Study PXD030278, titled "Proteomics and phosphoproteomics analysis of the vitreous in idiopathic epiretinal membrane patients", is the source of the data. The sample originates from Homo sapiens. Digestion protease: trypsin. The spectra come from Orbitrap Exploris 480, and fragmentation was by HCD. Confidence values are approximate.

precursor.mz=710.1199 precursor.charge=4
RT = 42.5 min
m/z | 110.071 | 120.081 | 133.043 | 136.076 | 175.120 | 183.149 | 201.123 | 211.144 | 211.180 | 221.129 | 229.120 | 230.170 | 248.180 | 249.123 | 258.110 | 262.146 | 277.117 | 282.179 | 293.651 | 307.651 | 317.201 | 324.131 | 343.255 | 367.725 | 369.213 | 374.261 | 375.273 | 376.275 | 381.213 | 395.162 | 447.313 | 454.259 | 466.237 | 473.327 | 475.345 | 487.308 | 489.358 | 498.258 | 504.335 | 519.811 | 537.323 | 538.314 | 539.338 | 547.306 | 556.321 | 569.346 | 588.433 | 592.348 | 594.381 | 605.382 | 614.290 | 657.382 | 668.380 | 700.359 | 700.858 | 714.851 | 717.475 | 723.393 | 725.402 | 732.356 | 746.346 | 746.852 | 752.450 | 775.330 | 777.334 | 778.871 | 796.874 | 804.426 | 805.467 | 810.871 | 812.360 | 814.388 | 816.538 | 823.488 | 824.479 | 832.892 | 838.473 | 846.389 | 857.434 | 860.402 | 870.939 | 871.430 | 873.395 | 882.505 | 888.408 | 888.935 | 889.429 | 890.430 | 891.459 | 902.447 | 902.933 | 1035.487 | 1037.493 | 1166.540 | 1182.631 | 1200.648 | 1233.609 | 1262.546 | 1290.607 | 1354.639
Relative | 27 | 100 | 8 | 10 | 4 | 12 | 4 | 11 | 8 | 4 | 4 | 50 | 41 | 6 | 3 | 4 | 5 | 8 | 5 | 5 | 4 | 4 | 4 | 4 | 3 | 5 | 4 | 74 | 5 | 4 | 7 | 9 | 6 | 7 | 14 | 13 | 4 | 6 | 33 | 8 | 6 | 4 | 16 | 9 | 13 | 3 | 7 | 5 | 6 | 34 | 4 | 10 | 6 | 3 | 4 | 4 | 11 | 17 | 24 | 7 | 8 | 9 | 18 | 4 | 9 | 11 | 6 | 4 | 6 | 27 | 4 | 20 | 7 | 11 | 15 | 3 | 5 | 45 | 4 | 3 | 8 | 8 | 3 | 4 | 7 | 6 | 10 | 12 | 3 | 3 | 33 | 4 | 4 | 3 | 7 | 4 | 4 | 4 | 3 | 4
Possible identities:
* (tmt)-K(ac)GDTFSC(cam)MVGHEALPLAFTQK(tmt) | medium
Measured neutral mass: 2836.450 Da
Interpreted peaks:
y1: 376.275
y2: 504.335
y3: 605.382
y4: 752.450
y5: 823.488
b10: 1354.639
b11(2+): 746.346
b12(2+): 810.871
b13(2+): 846.389
b14(2+): 902.933
y2-NH3: 487.308
y4-H2O(2+): 367.725
int(LP-CO): 183.149
int(LP): 211.144
int(TF-CO): 221.129
int(TF): 249.123
int(ALP): 282.179
int(GHE): 324.131
immonium H: 110.071
immonium F: 120.081
immonium C(cam): 133.043
intact tag: 230.170
b11(2+) 13C: 746.852